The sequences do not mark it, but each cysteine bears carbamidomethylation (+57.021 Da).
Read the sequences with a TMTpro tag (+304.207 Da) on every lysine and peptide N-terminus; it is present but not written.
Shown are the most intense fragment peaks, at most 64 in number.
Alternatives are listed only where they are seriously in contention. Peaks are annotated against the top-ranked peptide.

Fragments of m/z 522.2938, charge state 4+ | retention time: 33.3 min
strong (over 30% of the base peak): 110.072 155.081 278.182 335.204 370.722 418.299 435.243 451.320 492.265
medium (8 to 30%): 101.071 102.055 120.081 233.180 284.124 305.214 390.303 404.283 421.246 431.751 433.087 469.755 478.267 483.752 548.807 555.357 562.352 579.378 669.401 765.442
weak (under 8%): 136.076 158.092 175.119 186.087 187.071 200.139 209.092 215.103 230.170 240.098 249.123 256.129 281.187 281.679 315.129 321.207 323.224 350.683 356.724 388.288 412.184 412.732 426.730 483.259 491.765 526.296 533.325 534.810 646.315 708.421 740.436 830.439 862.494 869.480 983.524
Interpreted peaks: {"Imm-Q": 101.071, "Imm-E": 102.055, "Imm-H": 110.072, "internal PG": 155.081, "internal NA-CO": 158.092, "internal NA": 186.087, "internal GE": 187.071, "b2(2+)": 278.182, "y2-NH3(2+)": 281.679, "internal PGE": 284.124, "cleaved tag": 305.214, "internal NAE": 315.129, "b3(2+)": 335.204, "b4(2+)": 370.722, "a1": 390.303, "internal QPGE": 412.184, "b1": 418.299, "b5-NH3(2+)": 426.730, "y5(2+)": 431.751, "b5(2+)": 435.243, "y1": 451.320, "b6-H2O(2+)": 483.259, "b6-NH3(2+)": 483.752, "b6(2+)": 492.265, "b7(2+)": 548.807, "b2": 555.357, "y2-NH3": 562.352, "y2": 579.378, "b3": 669.401, "y3": 708.421, "b4": 740.436, "y4": 765.442, "y5": 862.494, "b5": 869.480, "b6": 983.524}
Peptide matches:
1) IHNAENIQPGEQK (99%)
Theoretical neutral mass: 2085.1464 Da; Explained intensity: 80%; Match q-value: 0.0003; Protein: Eukaryotic translation initiation factor 4 gamma 1 (EIF4G1, Q04637); Location: 581-593; Organism: Homo sapiens; Observed mass: 2085.146 Da; Order not fixed by the main ion series: none

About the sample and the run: The sample was taken from Homo sapiens. Digestion enzyme: trypsin. Fragment spectra were generated by HCD and measured on Q Exactive.